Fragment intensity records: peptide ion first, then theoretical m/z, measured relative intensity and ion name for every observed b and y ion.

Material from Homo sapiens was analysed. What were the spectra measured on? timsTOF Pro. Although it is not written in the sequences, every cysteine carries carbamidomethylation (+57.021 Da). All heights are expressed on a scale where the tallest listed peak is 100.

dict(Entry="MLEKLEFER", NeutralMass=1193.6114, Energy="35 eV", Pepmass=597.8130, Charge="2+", peaks=[(304.162,34,"y2"),(374.174,53,"b3"),(451.230,74,"y3"),(580.273,67,"y4"),(693.357,100,"y5"),(821.452,52,"y6"),(950.494,32,"y7"),(1063.578,29,"y8")])

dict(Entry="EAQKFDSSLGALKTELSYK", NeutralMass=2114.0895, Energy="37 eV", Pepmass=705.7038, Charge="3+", peaks=[(397.208,47,"y3"),(510.292,57,"y4"),(604.309,82,"b5"),(698.888,91,"y13(2+)"),(719.336,39,"b6"),(740.383,69,"y6"),(756.401,71,"y14(2+)"),(868.477,57,"y7"),(893.400,42,"b8"),(893.983,100,"y16(2+)"),(903.468,27,"b17(2+)"),(981.562,35,"y8"),(1109.620,9,"y10")])

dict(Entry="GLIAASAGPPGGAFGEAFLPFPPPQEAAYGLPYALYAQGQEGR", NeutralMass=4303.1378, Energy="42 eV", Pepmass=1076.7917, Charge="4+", peaks=[(426.271,100,"b5"),(546.263,56,"y5"),(641.362,50,"b8"),(674.322,60,"y6"),(676.833,57,"y12(2+)"),(738.414,35,"b9"),(745.359,32,"y7"),(761.886,58,"y14(2+)"),(843.418,86,"y15(2+)"),(908.422,90,"y8"),(1020.547,39,"b13"),(1140.058,58,"y21(2+)"),(1167.616,21,"b14"),(1188.585,42,"y22(2+)"),(1310.645,76,"y24(2+)"),(1353.680,57,"b16"),(1465.743,39,"y13"),(1571.785,35,"b18")])

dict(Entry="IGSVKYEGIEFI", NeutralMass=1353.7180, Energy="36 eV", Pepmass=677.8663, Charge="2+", peaks=[(279.170,91,"y2"),(408.213,92,"y3"),(648.372,70,"b6"),(707.361,59,"y6"),(777.414,45,"b7"),(834.436,73,"b8"),(947.520,100,"b9"),(1076.562,91,"b10"),(1184.620,9,"y10")])

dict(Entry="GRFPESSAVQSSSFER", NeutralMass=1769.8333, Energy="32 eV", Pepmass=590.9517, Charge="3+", peaks=[(361.198,22,"b3"),(416.701,37,"b8(2+)"),(451.230,49,"y3"),(538.262,33,"y4"),(549.265,4,"y10(2+)"),(587.294,15,"b5"),(625.294,100,"y5"),(674.326,19,"b6"),(712.326,37,"y6"),(761.358,36,"b7"),(832.395,31,"b8"),(840.385,15,"y7"),(931.463,10,"b9"),(939.453,9,"y8"),(1010.490,40,"y9")])